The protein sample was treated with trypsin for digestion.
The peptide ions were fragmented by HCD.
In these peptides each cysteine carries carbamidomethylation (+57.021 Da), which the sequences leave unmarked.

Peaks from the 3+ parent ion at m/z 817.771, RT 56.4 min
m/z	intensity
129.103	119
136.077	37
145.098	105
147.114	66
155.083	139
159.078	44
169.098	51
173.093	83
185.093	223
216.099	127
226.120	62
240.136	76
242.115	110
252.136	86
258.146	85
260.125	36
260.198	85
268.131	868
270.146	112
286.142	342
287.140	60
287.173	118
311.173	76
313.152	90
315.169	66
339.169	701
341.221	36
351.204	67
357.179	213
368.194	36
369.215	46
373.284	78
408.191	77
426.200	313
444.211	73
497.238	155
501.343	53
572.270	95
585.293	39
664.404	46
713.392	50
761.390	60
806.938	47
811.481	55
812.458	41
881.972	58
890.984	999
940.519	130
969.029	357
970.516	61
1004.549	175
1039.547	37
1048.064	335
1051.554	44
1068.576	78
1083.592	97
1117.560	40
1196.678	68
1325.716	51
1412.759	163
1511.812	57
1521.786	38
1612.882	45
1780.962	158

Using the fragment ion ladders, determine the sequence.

Neutral precursor mass: 2450.291 Da, from m/z 817.771 at charge 3+.

y fragments, read from the C-terminus, starting with one water and one proton (19.018):
y1 147.114: +128.096 = K
y2 260.198: +113.084 = L/I
y3 373.284: +113.086 = L/I
y4 501.343: +128.059 = Q
y5 664.404: +163.061 = Y
y6 811.481: +147.077 = F
y7 940.519: +129.038 = E
y8 1068.576: +128.057 = Q
y9 1196.678: +128.102 = K
y10 1325.716: +129.038 = E
y11 1412.759: +87.043 = S
y12 1511.812: +99.053 = V
y? 1780.962: +269.150 = an unassigned stretch
Gap between the last y ion and the whole peptide (MH+): 670.34 = an unassigned stretch

b ions, from the N-terminus, starting at a proton (1.007):
b2 185.093: +184.086 = tentatively P + S, order unknown
b3 286.142: +101.049 = T
b4 357.179: +71.037 = A
b5 444.211: +87.032 = S
b? 572.270: +128.059 = tentatively Q, or A + G, order unknown
b? 1039.547: +467.277 = an unassigned stretch

From b 572.270, y 1780.962 and the neutral mass: 99.07 = V

Together the steps give [184.086]TAS[128.059]V[269.150]VSEKQEFYQLLK, with each open stretch written as its mass. Each L may be isoleucine.

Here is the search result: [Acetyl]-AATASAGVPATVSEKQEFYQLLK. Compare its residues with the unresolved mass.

184.086 Da is [Acetyl]-AA, whose residues add up to 184.085.
128.059 Da is AG, whose residues add up to 128.059.
269.150 Da is PAT, whose residues add up to 269.138.
Total: 2450.269 Da calculated, 2450.291 Da from the precursor.

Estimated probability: 99%
Peak labels:
* 129.103 = y1-H2O
* 136.077 = Imm-Y
* 145.098 = int(AT-CO)
* 147.114 = y1
* 155.083 = int(AT-H2O)
* 159.078 = int(AS)
* 169.098 = int(PA)
* 173.093 = int(AT)
* 185.093 = b2
* 216.099 = int(SAG)
* 242.115 = int(TAS-H2O)
* 252.136 = int(PAT-H2O)
* 258.146 = a3
* 260.125 = int(TAS)
* 260.198 = y2
* 268.131 = b3-H2O
* 270.146 = int(PAT)
* 286.142 = b3
* 287.140 = int(ASAG)
* 315.169 = int(SAGV)
* 339.169 = b4-H2O
* 357.179 = b4
* 369.215 = int(VPAT)
* 373.284 = y3
* 426.200 = b5-H2O
* 444.211 = b5
* 497.238 = b6-H2O
* 501.343 = y4
* 572.270 = b7
* 585.293 = int(PATVSE)
* 664.404 = y5
* 806.938 = y13++
* 811.481 = y6
* 881.972 = y15-H2O++
* 890.984 = y15++
* 940.519 = y7
* 969.029 = y17++
* 1004.549 = y18++
* 1039.547 = b12
* 1048.064 = y19++
* 1051.554 = y8-NH3
* 1068.576 = y8
* 1083.592 = y20++
* 1196.678 = y9
* 1325.716 = y10
* 1412.759 = y11
* 1511.812 = y12
* 1612.882 = y13
* 1780.962 = y15